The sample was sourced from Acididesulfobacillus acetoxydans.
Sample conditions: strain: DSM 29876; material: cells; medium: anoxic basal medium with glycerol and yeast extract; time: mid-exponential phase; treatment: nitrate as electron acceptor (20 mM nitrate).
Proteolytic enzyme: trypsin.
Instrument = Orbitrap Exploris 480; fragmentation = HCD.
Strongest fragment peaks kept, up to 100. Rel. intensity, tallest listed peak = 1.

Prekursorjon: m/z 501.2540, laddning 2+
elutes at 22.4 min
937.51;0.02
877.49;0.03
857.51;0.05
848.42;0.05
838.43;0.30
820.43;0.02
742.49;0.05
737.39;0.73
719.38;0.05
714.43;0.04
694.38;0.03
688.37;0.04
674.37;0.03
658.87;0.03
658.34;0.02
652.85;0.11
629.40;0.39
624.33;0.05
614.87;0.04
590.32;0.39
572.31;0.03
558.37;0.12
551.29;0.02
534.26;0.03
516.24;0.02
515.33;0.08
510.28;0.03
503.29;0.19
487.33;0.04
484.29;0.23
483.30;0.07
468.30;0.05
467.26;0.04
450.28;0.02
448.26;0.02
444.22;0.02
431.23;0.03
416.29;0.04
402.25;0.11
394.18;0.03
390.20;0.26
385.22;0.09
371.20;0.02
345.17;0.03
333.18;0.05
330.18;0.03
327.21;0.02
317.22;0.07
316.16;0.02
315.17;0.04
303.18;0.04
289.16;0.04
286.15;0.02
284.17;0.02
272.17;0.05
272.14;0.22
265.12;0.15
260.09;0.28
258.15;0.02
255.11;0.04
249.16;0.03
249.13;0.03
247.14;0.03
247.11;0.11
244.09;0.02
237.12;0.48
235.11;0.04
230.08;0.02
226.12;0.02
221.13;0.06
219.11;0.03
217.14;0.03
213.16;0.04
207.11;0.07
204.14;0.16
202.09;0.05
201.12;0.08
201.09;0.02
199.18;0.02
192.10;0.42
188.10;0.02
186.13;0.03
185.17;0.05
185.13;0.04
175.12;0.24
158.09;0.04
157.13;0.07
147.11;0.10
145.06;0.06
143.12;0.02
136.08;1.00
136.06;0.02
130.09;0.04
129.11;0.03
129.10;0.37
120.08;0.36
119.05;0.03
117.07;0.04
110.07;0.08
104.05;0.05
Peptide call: YTFSLGEGK
Conf.: 99%
Competing matches: none in contention
Molecular formula: C46H68N10O15
Calculated mass: 1000.4866 Da
Precursor mass error: +6.9 ppm
Intensity explained: 54%
Bonds covered: 8 of 8
From protein: Nuclease SbcCD subunit C (DEACI_0396, A0A8S0VVR2)
Residues: 78-86
Protein's organism: Acididesulfobacillus acetoxydans
Precursor neutral mass: 1000.493 Da
Order not shown by the fragments: none
Annotated peaks: immonium Y at 136.08, y7 at 737.39, a2 at 237.12, y6 at 590.32, y1-H2O at 129.10, immonium F at 120.08, y8 at 838.43, y4 at 390.20, y5 at 503.29, y2 at 204.14, b2 at 265.12, b2-H2O at 247.11, y1 at 147.11, int. SL at 201.12, int. FS-CO at 207.11, int. TF-CO at 221.13, y7-H2O at 719.38, y3 at 333.18, int. FS at 235.11, y3-H2O at 315.17, y1-NH3 at 130.09, b3-H2O at 394.18, y2-H2O at 186.13, int. TF at 249.13, y8-H2O at 820.43, int. GEG at 244.09, int. SLG at 258.15
Another precursor seems to contribute: SGDIAAAVGLK (2+), giving b2 at 145.06, b3 at 260.09, y3 at 317.22, y4 at 416.29, y5 at 487.33, y6 at 558.37, y7 at 629.40, y8 at 742.49, y9 at 857.51